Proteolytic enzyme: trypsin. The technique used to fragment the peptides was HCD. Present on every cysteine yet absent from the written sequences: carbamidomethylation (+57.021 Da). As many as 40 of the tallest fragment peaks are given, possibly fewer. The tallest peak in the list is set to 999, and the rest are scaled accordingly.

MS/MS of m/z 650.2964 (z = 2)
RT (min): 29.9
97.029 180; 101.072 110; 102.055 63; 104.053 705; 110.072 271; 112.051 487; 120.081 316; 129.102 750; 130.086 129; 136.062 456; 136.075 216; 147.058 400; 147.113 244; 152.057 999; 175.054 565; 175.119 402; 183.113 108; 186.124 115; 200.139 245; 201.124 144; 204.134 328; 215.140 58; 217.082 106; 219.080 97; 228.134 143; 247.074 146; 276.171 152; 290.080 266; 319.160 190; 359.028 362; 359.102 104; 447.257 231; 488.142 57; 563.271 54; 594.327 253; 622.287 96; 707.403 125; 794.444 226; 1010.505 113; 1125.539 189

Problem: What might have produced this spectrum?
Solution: [Carbamyl]-MDSESLFKDGK
Match confidence: 99%
Runners-up: n/a

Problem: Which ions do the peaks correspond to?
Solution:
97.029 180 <?>; 101.072 110 <?>; 102.055 63 <imm. E>; 104.053 705 <imm. M>; 110.072 271 <?>; 112.051 487 <?>; 120.081 316 <imm. F>; 129.102 750 <y1-H2O>; 130.086 129 <y1-NH3>; 136.062 456 <?>; 136.075 216 <?>; 147.058 400 <a1>; 147.113 244 <y1>; 152.057 999 <?>; 175.054 565 <b1>; 175.119 402 <?>; 183.113 108 <SL-H2O internal>; 186.124 115 <y2-H2O>; 200.139 245 <?>; 201.124 144 <SL internal>; 204.134 328 <y2>; 215.140 58 <?>; 217.082 106 <SE internal>; 219.080 97 <?>; 228.134 143 <?>; 247.074 146 <?>; 276.171 152 <FK internal>; 290.080 266 <b2>; 319.160 190 <y3>; 359.028 362 <?>; 359.102 104 <b3-H2O>; 447.257 231 <y4>; 488.142 57 <b4-H2O>; 563.271 54 <y10++>; 594.327 253 <y5>; 622.287 96 <?>; 707.403 125 <y6>; 794.444 226 <y7>; 1010.505 113 <y9>; 1125.539 189 <y10>

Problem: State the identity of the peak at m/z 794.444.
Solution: What appears at m/z 794.444 is y7, namely the last 7 residues (SLFKDGK), charge 1+.